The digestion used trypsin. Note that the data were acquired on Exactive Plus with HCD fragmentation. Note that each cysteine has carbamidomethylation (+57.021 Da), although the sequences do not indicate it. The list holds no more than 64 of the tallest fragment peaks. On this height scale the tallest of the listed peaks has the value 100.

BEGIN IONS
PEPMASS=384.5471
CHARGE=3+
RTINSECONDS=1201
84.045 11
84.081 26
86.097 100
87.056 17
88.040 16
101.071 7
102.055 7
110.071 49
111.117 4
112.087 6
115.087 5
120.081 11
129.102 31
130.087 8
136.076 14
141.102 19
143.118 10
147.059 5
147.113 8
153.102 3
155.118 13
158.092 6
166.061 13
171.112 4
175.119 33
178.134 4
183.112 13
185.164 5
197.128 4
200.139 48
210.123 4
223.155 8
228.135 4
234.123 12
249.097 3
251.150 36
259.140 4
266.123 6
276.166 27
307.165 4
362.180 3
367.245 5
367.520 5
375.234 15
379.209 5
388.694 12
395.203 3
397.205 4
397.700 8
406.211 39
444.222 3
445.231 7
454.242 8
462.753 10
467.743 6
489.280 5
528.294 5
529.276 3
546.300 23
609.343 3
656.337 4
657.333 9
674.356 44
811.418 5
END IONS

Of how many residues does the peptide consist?
Residues: 10.

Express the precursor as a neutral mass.
Taking the proton mass 1.00728 off the m/z and then multiplying by 3 gives 1150.619 Da.

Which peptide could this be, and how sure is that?
NILHQGNVTR 0.99

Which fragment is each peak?
84.045 (imm(Q-NH3)) | 86.097 (imm(L/I)) | 87.056 (a(1)+) | 101.071 (imm(Q)) | 110.071 (imm(H)) | 112.087 (imm(R-NH3)) | 158.092 (y(1)-NH3+) | 175.119 (y(1)+) | 200.139 (a(2)+) | 210.123 (b(2)-H2O+) | 223.155 (int LH-CO) | 228.135 (b(2)+) | 251.150 (int LH) | 259.140 (y(2)-NH3+) | 266.123 (int HQ) | 276.166 (y(2)+) | 375.234 (y(3)+) | 379.209 (int LHQ) | 397.205 (y(7)-H2O++) | 397.700 (y(7)-NH3++) | 406.211 (y(7)++) | 454.242 (y(8)-NH3++) | 462.753 (y(8)++) | 489.280 (y(4)+) | 528.294 (y(5)-H2O+) | 529.276 (y(5)-NH3+) | 546.300 (y(5)+) | 657.333 (y(6)-NH3+) | 674.356 (y(6)+) | 811.418 (y(7)+)

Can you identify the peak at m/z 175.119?
At m/z 175.119 the ion is y(1)+, which denotes the last residue (R), charge 1+.

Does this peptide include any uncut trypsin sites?
No, none.

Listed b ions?
b2.

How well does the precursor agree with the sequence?
Theoretical m/z 384.5475; mass error -1.1 ppm.